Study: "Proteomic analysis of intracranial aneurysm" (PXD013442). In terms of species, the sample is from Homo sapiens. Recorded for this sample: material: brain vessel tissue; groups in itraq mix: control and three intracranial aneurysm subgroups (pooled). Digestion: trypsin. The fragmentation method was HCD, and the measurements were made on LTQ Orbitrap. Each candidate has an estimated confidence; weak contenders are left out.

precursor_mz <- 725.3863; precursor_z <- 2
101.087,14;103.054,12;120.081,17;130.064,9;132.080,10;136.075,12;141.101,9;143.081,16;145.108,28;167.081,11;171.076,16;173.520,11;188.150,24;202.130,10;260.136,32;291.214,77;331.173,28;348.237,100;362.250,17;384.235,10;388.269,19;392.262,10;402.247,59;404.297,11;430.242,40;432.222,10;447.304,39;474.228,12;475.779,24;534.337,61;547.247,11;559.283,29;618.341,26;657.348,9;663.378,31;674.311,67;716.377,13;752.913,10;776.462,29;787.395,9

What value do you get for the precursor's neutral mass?
The value is 1448.758 Da, the product of (m/z − 1.00728) and 2.

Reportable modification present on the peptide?
Yep: an iTRAQ 4-plex tag on the N-terminus and an iTRAQ 4-plex tag on K11.

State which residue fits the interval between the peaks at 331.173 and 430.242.
Taking the difference yields 99.069, in agreement with valine (V), residue mass 99.068.

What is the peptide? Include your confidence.
[+144.1021]-DAVEDLESVGK[+144.1021]
Reliability: confident, 99%
Could also be: -

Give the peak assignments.
145.108,intact tag
260.136,b1
291.214,y1
331.173,b2
348.237,y2
402.247,a3
430.242,b3
447.304,y3
534.337,y4
559.283,b4
663.378,y5
674.311,b5
716.377,precursor-H2O++
776.462,y6
787.395,b6

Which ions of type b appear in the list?
b1, b2, b3, b4, b5 and b6.

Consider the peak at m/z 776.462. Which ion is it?
The ion y6 accounts for m/z 776.462: the last 6 residues (LESVGK), charge 1+.

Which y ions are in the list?
y1, y2, y3, y4, y5 and y6.